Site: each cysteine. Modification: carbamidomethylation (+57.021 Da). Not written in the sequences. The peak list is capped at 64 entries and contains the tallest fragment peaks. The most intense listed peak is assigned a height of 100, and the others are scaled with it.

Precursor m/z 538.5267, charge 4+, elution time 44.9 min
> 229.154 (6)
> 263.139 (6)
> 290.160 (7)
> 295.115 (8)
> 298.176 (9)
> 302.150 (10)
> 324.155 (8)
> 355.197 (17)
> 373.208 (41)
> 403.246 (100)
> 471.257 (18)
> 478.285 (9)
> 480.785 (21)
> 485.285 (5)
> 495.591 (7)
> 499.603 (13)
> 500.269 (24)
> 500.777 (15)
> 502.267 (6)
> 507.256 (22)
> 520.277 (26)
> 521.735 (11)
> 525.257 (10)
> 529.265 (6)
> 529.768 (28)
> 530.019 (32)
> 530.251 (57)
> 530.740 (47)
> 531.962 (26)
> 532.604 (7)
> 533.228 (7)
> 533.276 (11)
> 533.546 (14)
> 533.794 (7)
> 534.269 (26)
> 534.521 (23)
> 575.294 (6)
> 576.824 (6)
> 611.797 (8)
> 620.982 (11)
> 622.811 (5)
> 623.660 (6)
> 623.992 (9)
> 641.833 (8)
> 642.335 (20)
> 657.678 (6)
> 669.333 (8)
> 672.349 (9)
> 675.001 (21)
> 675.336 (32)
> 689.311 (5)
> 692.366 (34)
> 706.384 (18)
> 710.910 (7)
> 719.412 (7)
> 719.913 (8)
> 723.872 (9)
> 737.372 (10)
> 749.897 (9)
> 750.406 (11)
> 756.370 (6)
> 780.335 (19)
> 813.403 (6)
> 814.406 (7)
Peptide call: KYHLHEVDEAYNKIKTY 90%
Elemental formula: C99H147N25O29
Calculated mass: 2150.0797 Da
Error: -0.9 ppm
Share of listed intensity explained: 15%
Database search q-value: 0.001
Protein: Fe-assimilating protein 1 (h43, Q9LD42)
Precursor neutral mass: 2150.078 Da
Order not shown by the fragments: Y2-E6, D8-E9, Y11-K15, T16-Y17
Peak assignments: 500.777 -> y8++; 534.269 -> parent-NH3++++; 534.521 -> parent-NH3++++ 13C; 611.797 -> b10++; 622.811 -> y10++; 623.660 -> b15+++; 623.992 -> b15+++ 13C; 672.349 -> y11++; 675.001 -> y16+++; 675.336 -> y16+++ 13C

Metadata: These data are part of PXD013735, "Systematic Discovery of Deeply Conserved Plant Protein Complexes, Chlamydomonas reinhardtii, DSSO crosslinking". Species of origin: Chlamydomonas reinhardtii. Conditions of this sample: run type: fraction series; strain: UTEX 90; material: whole-cell native extract; treatment: DSSO crosslinking (0.5 mM, 1 hour); extract: size exclusion chromatography fraction of native extract; fraction: SEC fraction 15. Protein cleavage by chymotrypsin. The mass spectrometer used was Orbitrap Fusion Lumos, with CID as the fragmentation method.